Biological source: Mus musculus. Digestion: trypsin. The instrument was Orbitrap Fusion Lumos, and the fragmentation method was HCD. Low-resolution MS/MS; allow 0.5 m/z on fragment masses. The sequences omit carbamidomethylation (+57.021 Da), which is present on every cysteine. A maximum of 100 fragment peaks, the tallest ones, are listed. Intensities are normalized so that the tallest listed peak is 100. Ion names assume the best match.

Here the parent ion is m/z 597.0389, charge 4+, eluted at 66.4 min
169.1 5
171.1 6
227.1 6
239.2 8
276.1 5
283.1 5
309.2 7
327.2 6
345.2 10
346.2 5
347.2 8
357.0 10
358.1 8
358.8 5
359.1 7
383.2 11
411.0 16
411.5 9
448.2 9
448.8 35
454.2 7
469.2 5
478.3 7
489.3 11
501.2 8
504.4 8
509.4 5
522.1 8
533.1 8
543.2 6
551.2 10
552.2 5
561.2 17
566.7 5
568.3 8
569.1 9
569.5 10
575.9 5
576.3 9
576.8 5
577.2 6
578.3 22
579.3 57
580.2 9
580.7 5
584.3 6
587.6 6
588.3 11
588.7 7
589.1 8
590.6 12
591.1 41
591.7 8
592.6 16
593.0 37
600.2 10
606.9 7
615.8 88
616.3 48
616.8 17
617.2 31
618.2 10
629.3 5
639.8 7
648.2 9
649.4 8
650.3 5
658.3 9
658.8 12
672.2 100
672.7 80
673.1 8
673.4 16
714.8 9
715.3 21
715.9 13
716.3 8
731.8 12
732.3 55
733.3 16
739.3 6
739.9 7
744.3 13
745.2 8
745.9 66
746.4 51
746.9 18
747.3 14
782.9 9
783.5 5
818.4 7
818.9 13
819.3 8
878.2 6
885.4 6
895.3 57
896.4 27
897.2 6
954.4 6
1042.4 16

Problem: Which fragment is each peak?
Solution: y4 489.3, y6 +DQ 732.3, y7 +Y 895.3, y7^2 448.2, y8 +F 1042.4, y9^2 +L 578.3, y12^2 +PPE 739.9, y18^3 714.8, b10^2 551.2, b11^2 +E 615.8, b11^3 411.0, b12^2 +L 672.2, b12^3 448.8, b13^2 +F 745.9, b15^3 +YD 590.6, y5-17 600.2, b2-17 227.1, b3-17 383.2, precursor-18^4 592.6, y6+i 733.3, y7+i 896.4

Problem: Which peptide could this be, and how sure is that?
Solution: {"SRRPEHSGPPELFYDQNEAR": "99%"}

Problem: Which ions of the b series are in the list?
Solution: b10, b11, b12, b13 and b15.

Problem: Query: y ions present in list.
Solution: y4, y6, y7, y8, y9, y12 and y18.

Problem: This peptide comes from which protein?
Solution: 18S rRNA (guanine-N(7))-methyltransferase (Bud23, Q9CY21), residues 5 to 24.